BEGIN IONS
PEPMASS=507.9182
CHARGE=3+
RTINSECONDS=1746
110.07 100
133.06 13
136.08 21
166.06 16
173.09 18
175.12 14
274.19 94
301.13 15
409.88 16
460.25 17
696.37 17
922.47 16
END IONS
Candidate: EAVYHPEVHADVR
Probability correct: 90%
PTMs: none | Molecular formula: C67H100N20O21 | Calculated mass: 1520.7372 Da | Precursor error: -2.9 ppm | Matched intensity: 87% | Order not fixed by the main ion series: E1-H5, P6-E7, V8-H9, A10-D11
Fragment assignments: 175.12 = y1+ | 274.19 = y2+ | 460.25 = y4+ | 696.37 = y6+ | 922.47 = y8+ | 173.09 = a2+ | 301.13 = internal YH | 110.07 = imm(H) | 136.08 = imm(Y)

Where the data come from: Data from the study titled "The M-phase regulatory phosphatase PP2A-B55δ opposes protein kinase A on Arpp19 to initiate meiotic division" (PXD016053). Derived from Xenopus laevis. Proteins were digested with trypsin. Instrument of acquisition: Q Exactive Plus.